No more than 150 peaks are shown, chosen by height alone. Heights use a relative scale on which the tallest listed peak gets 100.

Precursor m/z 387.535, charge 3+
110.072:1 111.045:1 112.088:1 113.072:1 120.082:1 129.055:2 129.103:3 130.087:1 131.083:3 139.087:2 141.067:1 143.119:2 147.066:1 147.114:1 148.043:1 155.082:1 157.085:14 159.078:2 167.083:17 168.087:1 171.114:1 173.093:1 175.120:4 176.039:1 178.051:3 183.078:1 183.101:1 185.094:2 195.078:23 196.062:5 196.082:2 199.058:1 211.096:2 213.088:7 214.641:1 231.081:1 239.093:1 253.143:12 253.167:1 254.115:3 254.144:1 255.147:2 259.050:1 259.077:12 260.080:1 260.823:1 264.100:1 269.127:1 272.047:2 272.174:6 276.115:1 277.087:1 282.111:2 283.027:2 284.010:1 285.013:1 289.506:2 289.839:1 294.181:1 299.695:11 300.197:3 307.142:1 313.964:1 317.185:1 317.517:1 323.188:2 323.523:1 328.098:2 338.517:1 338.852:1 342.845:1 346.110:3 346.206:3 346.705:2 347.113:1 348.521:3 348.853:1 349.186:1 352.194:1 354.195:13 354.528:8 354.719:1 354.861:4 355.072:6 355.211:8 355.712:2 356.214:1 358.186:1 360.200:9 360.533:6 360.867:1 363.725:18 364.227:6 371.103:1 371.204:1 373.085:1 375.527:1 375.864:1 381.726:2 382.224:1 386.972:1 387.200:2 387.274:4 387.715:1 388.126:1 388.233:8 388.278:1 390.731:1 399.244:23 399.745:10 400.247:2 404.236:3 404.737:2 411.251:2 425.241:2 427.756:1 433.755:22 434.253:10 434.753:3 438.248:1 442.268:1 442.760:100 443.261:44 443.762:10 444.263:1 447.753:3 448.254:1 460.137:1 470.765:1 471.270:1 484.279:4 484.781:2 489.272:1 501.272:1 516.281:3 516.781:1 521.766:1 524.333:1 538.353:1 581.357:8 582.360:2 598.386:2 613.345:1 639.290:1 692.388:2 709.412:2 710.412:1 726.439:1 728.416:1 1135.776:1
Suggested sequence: EM[Oxidation]SAQGLRPR (firm)
Elemental formula: C46H81N17O16S
Calculated mass: 1159.5768 Da
Explained intensity: 60%
Cleavages seen: 8 of 9
Protein match: Coiled-coil domain-containing protein 6 (CCDC6, Q16204)
Location: 339-348
Taxon: Homo sapiens
Precursor neutral mass: 1159.583 Da
Order not fixed by the main ion series: G6-L7
Peak identities: 112.088 [imm. R-NH3], 131.083 [internal SA-CO], 141.067 [internal SA-H2O], 143.119 [internal GL-CO], 159.078 [internal SA], 171.114 [internal GL], 175.120 [y1], 213.088 [b2-CH4SO], 214.641 [y3++], 255.147 [y2-NH3], 259.077 [b2-H2O], 260.080 [b2-H2O iso1], 272.174 [y2], 277.087 [b2], 299.695 [y5++], 300.197 [y5++ iso1], 346.110 [b3-H2O], 347.113 [b3-H2O iso1], 355.211 [y6-NH3++], 355.712 [y6-NH3++ iso1], 356.214 [y6-NH3++ iso2], 363.725 [y6++], 364.227 [y6++ iso1], 390.731 [y7-NH3++], 399.244 [y7++], 399.745 [y7++ iso1], 400.247 [y7++ iso2], 411.251 [y3-NH3], 433.755 [y8-H2O++], 434.253 [y8-H2O++ iso1], 434.753 [y8-H2O++ iso2], 442.760 [y8++], 443.261 [y8++ iso1], 443.762 [y8++ iso2], 444.263 [y8++ iso3], 484.279 [y9-CH4SO++], 484.781 [y9-CH4SO++ iso1], 516.281 [y9++], 516.781 [y9++ iso1], 524.333 [y4-NH3], 581.357 [y5-NH3], 582.360 [y5-NH3 iso1], 598.386 [y5], 709.412 [y6-NH3], 710.412 [y6-NH3 iso1], 726.439 [y6]

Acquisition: The sample was prepared from Homo sapiens. Fragmentation was carried out by HCD.